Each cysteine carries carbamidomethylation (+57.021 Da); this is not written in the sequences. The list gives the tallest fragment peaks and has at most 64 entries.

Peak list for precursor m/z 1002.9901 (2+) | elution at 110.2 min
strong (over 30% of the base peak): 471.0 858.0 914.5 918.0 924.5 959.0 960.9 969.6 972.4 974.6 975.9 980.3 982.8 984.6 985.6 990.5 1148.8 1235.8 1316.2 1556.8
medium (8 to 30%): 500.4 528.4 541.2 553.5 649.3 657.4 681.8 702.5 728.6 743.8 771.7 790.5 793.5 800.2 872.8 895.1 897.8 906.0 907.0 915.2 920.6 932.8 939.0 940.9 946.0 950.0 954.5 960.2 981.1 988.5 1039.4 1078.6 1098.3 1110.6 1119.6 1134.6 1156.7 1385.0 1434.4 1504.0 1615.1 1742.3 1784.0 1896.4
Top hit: [Carbamyl]-NLQEEISDLTEQLGSTGK
Chance of being right: 40%
Peak assignments: 500.4 [a4], 528.4 [b4], 657.4 [b5], 920.6 [y9], 924.5 [y17 2+], 954.5 [b8-H2O], 972.4 [b8], 1148.8 [y11], 1235.8 [y12], 1556.8 [b13], 1784.0 [b16-H2O]

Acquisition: Species of origin: Mus musculus. Sample conditions: strain: C57BL/6J; material: soleus muscle; treatment: hindlimb unloading. The proteins underwent trypsin digestion. Instrument | LTQ Orbitrap Elite. Fragment m/z values are accurate only to about 0.5.